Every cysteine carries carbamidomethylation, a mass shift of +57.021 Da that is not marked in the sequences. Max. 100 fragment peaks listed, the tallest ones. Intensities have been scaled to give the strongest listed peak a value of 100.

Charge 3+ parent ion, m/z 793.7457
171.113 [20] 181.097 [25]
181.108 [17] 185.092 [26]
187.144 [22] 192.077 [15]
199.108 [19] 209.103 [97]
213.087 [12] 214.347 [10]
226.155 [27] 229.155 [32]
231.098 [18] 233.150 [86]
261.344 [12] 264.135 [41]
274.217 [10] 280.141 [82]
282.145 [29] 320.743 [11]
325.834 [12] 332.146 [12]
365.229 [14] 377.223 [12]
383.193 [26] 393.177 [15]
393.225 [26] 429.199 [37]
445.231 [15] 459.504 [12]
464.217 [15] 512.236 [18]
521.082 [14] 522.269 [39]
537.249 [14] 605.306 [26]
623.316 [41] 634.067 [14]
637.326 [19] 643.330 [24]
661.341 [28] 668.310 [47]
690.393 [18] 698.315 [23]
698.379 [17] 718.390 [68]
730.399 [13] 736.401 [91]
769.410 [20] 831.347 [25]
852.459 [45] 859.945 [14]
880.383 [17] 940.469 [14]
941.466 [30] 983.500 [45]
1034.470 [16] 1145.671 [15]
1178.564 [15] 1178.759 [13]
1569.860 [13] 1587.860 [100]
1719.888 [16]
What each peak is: 171.11 int(PT-CO), 181.10 int(PT-H2O), 181.11 a2, 199.11 int(PT), 209.10 b2, 213.09 int(ET-H2O), 226.16 int(PK), 231.10 int(ET), 233.15 y2, 280.14 b3, 332.15 int(TTE), 365.23 a4, 393.23 b4, 429.20 int(PTTE), 445.23 y4-H2O, 522.27 b5, 605.31 b6-H2O, 623.32 b6, 643.33 y6-H2O, 661.34 y6, 718.39 b7-H2O, 730.40 b14++, 736.40 b7, 859.95 b17++, 1145.67 b11, 1587.86 b16
Proposed peptide: AHALETLPKAIAENAGMPTTETL
Certainty: 0.99
Modifications: none
Monoisotopic mass: 2378.2152 Da
Protein match: T-complex protein 1 subunit theta (cct-8, Q9N358)
Protein positions: 442-464
Observed mass: 2378.215 Da
Residues whose order the peaks leave open: A1-H2, P8-I11, A12-N14, A15-G16, P18-E21, T22-L23

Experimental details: The sample was taken from Caenorhabditis elegans. The study asks whether the disordered C-terminal domain of the synaptonemal complex protein SYP-4 carries phosphorylation sites that regulate meiotic crossovers in C. elegans. HA-tagged SYP-4 was immunoprecipitated from meiotic nuclei of synchronised young adults (three biological replicates; two trypsin-digested, one chymotrypsin-digested) and analysed for phosphosites. There are no treatment or genotype comparisons. Protease: chymotrypsin.